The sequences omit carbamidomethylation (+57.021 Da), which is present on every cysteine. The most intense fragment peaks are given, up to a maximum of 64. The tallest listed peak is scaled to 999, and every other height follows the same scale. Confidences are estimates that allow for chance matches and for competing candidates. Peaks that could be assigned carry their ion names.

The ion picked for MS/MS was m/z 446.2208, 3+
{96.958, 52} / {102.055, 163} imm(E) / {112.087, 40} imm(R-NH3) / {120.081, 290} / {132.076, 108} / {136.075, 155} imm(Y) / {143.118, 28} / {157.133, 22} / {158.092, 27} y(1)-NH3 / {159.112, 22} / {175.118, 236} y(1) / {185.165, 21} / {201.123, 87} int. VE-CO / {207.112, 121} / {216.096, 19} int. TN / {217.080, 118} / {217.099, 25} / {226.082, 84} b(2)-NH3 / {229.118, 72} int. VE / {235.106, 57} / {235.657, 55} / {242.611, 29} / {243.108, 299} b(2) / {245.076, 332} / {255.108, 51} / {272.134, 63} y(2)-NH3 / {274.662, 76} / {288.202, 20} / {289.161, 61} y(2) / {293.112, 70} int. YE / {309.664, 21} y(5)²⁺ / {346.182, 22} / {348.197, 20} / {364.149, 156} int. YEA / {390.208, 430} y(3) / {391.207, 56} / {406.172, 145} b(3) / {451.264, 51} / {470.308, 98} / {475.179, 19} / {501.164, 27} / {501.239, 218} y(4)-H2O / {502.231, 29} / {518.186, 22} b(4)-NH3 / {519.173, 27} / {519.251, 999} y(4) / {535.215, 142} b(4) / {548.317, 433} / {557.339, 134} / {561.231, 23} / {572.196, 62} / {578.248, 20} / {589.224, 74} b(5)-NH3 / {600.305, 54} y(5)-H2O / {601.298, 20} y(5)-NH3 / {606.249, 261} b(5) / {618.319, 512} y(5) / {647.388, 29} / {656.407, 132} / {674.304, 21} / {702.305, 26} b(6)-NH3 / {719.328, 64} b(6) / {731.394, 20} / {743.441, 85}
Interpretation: NQYEALVETNR
Confidence: almost certain
Close rivals: n/a
PTMs: none
Elemental formula: C56H89N17O21
Precursor mass error: -1.0 ppm
Backbone bonds with an ion: 9 of 10
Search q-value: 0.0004
Protein: Keratin, type I cuticular Ha3-II (KRT33B, Q14525)

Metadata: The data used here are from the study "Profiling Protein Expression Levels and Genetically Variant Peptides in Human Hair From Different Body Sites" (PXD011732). Sample: Homo sapiens. Enzyme used for proteolysis: trypsin. MS instrument: Q Exactive | fragmentation: HCD.